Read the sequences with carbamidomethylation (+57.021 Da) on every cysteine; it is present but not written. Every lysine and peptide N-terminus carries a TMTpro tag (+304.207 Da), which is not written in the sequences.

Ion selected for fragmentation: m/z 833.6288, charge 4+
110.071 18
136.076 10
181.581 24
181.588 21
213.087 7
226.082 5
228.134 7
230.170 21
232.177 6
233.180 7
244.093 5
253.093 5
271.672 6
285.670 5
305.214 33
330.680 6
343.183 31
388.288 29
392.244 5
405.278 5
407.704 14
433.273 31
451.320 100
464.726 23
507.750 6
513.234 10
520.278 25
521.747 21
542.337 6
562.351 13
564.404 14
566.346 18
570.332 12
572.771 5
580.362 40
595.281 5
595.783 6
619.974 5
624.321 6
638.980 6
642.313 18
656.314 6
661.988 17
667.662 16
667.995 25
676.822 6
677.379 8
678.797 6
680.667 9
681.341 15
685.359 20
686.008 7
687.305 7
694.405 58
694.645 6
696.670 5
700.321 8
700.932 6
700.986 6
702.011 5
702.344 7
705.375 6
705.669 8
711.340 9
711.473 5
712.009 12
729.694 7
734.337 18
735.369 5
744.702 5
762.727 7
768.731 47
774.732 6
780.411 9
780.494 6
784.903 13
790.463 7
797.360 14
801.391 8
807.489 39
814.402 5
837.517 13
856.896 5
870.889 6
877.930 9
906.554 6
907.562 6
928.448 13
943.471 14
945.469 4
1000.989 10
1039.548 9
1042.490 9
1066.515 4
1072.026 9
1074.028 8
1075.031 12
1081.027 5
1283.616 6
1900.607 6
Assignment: QHDENNFS[Phospho]DKS[Phospho]GS[Phospho]MVLNEK
Confidence in the match: probable, 95%
Mods: phosphorylation on S8, phosphorylation on S11 and phosphorylation on S13
Chemical formula: C113[13C]21H217N30[15N]6O53P3S
Monoisotopic mass: 3330.4852 Da
Matched intensity: 45%
From protein: Plasmodium RESA N-terminal domain-containing protein (PF3D7_0402100, Q8I205)
Residues: 114-132
Observed mass: 3330.486 Da
Residues whose order the peaks leave open: S8-M14
Identified fragments:
ion	m/z
Imm-H	110.07
internal EN-H2O	226.08
internal LN	228.13
internal EN	244.09
internal HD	253.09
b2++	285.67
intact tag	305.21
b3++	343.18
a1	405.28
b4++	407.70
b1	433.27
y1	451.32
b5++	464.73
b6-NH3++	513.23
b6++	521.75
a2	542.34
y2-H2O	562.35
b2	570.33
y2	580.36
b7++	595.28
b7++ 13C	595.78
y3-NH3	677.38
b3	685.36
b9-H3PO4++	687.31
y3	694.41
y4-NH3	790.46
y4	807.49
b4	814.40
y5	906.55
y5 13C	907.56
b5	928.45
b6	1042.49

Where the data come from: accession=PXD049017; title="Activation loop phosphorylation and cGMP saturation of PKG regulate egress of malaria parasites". The sample derives from Plasmodium falciparum 3D7. The study examines how stimulation loop phosphorylation (T695) and cGMP binding regulate the Plasmodium falciparum cGMP-dependent protein kinase PKG during egress. Schizonts from a PKG-GFP control line and rapamycin-treated T695A and T695E mutant lines were synchronised with compound 2, released for 15 minutes, and profiled by TMTpro 18-plex phosphoproteomics. All conditions are mixed in each run. The sample was digested using trypsin. Instrument and fragmentation method: Orbitrap Eclipse, HCD.